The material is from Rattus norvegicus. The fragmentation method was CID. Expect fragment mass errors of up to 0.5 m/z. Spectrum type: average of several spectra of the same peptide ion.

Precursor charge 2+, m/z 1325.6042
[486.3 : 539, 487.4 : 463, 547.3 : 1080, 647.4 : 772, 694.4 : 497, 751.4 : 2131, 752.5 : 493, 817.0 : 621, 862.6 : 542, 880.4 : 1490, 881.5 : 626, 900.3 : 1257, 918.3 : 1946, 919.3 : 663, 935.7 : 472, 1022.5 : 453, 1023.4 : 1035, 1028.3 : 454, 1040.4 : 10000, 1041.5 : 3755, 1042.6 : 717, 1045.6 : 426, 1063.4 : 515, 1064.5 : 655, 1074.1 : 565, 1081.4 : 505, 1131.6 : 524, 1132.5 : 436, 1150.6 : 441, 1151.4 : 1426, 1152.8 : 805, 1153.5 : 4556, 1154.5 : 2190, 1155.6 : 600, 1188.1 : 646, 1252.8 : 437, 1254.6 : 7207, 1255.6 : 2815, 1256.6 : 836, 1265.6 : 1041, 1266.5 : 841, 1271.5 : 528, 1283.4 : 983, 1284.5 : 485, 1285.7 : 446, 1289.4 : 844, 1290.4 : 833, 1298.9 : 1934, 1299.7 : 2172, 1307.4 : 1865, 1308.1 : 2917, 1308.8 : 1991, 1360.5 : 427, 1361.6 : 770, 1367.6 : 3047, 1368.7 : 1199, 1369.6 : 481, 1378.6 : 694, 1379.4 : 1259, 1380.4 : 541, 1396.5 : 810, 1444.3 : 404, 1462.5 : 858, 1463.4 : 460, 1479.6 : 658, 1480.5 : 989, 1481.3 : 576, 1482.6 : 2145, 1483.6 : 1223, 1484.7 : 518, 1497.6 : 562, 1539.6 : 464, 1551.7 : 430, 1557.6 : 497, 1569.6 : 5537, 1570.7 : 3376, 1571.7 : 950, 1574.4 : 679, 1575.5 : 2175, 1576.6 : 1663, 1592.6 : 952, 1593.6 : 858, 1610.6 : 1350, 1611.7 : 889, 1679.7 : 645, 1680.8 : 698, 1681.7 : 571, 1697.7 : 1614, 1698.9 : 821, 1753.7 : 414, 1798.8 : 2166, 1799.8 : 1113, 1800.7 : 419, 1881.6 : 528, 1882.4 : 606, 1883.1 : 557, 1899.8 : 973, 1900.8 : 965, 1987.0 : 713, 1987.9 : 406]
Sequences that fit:
1. QFLDC[Carbamidomethyl]STTQSDLTLC[Carbamidomethyl]EGFSEALK - secure, 99%
Elemental formula: C112H176N28O42S2; Monoisotopic mass: 2649.1938 Da; Bond coverage: 16 of 22; Order taken from the database: Q1-F2, S6-T7, S19-K23
Fragment ions: 486.3 is b4-H2O | 547.3 is y5 | 694.4 is y6 | 751.4 is y7 | 752.5 is y7 13C | 880.4 is y8 | 881.5 is y8 13C | 1022.5 is y9-H2O | 1023.4 is y9-NH3 | 1040.4 is y9 | 1041.5 is y9 13C | 1063.4 is b9-H2O | 1064.5 is b9-NH3 | 1074.1 is y19^2 | 1081.4 is b9 | 1131.6 is y20^2 | 1150.6 is b10-H2O | 1151.4 is b10-NH3 | 1153.5 is y10 | 1154.5 is y10 13C | 1188.1 is y21^2 | 1254.6 is y11 | 1255.6 is y11 13C | 1265.6 is b11-H2O | 1283.4 is b11 | 1284.5 is b11 13C | 1367.6 is y12 | 1368.7 is y12 13C | 1378.6 is b12-H2O | 1379.4 is b12-NH3 | 1380.4 is b12-NH3 13C | 1396.5 is b12 | 1479.6 is b13-H2O | 1480.5 is b13-NH3 | 1481.3 is b13-NH3 13C | 1482.6 is y13 | 1483.6 is y13 13C | 1497.6 is b13 | 1551.7 is y14-H2O | 1569.6 is y14 | 1570.7 is y14 13C | 1592.6 is b14-H2O | 1593.6 is b14-H2O 13C | 1610.6 is b14 | 1611.7 is b14 13C | 1679.7 is y15-H2O | 1697.7 is y15 | 1753.7 is b15-NH3 | 1798.8 is y16 | 1799.8 is y16 13C | 1899.8 is y17 or b16 | 1987.0 is y18 | 1987.9 is y18 13C